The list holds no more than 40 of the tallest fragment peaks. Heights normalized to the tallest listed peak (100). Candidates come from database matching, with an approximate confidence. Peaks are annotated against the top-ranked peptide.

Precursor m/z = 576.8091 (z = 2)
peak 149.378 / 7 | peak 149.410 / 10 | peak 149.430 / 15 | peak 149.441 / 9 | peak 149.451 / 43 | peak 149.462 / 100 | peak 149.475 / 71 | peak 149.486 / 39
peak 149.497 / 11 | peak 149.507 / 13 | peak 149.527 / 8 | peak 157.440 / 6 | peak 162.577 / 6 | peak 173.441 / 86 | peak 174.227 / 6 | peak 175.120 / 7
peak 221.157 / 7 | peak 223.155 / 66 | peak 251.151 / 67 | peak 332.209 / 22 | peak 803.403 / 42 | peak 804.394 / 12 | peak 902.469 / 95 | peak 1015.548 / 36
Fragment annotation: 175.120 [y1] | 223.155 [a2] | 251.151 [b2] | 332.209 [b3-H2O] | 803.403 [y7] | 902.469 [y8] | 1015.548 [y9]
Shortlist: {"HLVTTTTHSR": "90%"}
Theoretical neutral mass: 1151.6047 Da
Precursor mass error: -0.9 ppm
Matched intensity: 43%
Backbone bonds with an ion: 4 of 9
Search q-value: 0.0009
Neutral mass: 1151.604 Da

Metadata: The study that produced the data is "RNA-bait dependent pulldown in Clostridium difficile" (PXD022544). Organism: Clostridioides difficile 630. Recorded for this sample: strain: 630; material: cell lysate; extract: RNA-bait pull-down eluate (streptavidin beads). The digesting enzyme was trypsin. Fragmentation was carried out by HCD, with Orbitrap Fusion as the instrument.